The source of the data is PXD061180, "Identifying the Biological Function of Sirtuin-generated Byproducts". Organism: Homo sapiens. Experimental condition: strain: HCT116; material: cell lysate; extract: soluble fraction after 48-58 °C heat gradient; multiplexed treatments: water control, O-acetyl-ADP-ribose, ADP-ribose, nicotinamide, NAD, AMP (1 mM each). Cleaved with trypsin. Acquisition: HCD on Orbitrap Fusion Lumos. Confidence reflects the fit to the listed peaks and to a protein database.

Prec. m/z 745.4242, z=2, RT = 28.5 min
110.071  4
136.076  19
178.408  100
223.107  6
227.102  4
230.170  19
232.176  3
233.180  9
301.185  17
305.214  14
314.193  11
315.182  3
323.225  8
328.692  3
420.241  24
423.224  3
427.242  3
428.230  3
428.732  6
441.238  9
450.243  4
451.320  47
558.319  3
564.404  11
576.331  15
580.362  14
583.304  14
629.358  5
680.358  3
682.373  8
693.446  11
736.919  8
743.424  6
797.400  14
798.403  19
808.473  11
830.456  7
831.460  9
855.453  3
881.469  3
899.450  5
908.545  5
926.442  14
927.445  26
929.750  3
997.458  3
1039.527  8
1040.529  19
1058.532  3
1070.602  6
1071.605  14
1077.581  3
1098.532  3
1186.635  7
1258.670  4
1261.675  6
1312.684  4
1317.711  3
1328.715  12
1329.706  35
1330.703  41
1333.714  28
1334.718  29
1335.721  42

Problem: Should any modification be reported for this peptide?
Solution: Yes. Reportable: a TMTpro tag on the N-terminus and a TMTpro tag on K7.

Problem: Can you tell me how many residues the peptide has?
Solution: Peptide length = 7 residues.

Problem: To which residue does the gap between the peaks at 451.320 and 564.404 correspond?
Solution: Gap: 113.084 | Match: leucine or isoleucine (L/I) | Residue mass: 113.084

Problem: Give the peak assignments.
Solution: y1 +K[+304.2071] = 451.32; y2 +I = 564.40; y3 +E = 693.45; y4 +D = 808.47; y6 +YV = 1070.60; b1 +[+304.2071]-D = 420.24; b2 +Y = 583.30; b3 +V = 682.37; b4 +D = 797.40; b5 +E = 926.44; b6 +I = 1039.53; immonium Y = 136.08; cleaved tag = 305.21

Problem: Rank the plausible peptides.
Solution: [+304.2071]-DYVDEIK[+304.2071] - 0.99